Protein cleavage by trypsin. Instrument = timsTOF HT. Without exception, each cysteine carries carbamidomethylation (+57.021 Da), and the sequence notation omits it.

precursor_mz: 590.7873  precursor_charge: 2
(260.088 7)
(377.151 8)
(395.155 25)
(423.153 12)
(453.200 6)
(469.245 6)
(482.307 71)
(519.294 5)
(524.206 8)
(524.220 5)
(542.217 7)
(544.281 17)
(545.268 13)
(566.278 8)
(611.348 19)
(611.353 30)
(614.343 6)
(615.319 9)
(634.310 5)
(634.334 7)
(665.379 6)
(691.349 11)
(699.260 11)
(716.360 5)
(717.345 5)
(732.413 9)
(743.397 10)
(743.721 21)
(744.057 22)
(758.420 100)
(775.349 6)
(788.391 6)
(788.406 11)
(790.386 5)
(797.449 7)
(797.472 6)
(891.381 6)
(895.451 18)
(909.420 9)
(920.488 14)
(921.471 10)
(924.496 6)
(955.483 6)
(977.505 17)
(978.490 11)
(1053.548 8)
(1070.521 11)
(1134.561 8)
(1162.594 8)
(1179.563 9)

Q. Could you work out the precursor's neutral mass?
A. 1179.560 Da [(m/z − 1.00728) × 2].

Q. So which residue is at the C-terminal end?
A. R = arginine.

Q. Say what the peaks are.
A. 482.31: y4; 611.35: y5 +E; 758.42: y6 +F; 921.47: y7 +Y; 978.49: y8 +G; 260.09: b3 +N[+0.9840]SG; 423.15: b4 +Y; 699.26: b6 +FE; 891.38: b8-H2O; 395.16: a4

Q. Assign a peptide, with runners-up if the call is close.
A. N[+0.9840]SGYFEPLPR, probability 0.98

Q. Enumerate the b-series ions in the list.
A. b3, b4 and b6.

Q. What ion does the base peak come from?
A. mz=758.420; ion=y6; description=the last 6 residues (FEPLPR), charge 1+

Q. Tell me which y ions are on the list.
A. y4, y5, y6, y7 and y8.

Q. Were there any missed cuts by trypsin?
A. No, none.